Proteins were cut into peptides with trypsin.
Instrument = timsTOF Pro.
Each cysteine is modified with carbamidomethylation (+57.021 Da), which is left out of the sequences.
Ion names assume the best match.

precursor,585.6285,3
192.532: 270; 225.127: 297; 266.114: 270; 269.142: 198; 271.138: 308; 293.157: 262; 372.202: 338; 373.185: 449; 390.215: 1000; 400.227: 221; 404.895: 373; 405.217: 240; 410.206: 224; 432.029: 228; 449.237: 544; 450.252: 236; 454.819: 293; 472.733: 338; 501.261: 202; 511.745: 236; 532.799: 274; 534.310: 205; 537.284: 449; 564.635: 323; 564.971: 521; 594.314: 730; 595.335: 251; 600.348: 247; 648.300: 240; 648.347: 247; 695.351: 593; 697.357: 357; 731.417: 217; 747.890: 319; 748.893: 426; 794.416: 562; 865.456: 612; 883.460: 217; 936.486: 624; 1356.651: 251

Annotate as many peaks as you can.
mz,ion
390.215,y3 +WGK
537.284,y4 +F
269.142,y4++
594.314,y5 +G
695.351,y6 +T
794.416,y7 +V
865.456,y8 +A
936.486,y9 +A
532.799,y10++ +K
697.357,y13++ +AEE
747.890,y14++ +T
410.206,b7++
372.202,y3-H2O
373.185,y3-NH3
405.217,internal VTGF

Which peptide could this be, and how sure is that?
M[Oxidation]LTAEEKAAVTGFWGK
Confidence: 99%
Runners-up: none close

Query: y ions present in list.
y3, y4, y5, y6, y7, y8, y9, y10, y13 and y14.

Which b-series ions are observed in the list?
b7.

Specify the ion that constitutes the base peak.
m/z 390.215 is assigned as y3, that is, the last 3 residues (WGK), charge 1+.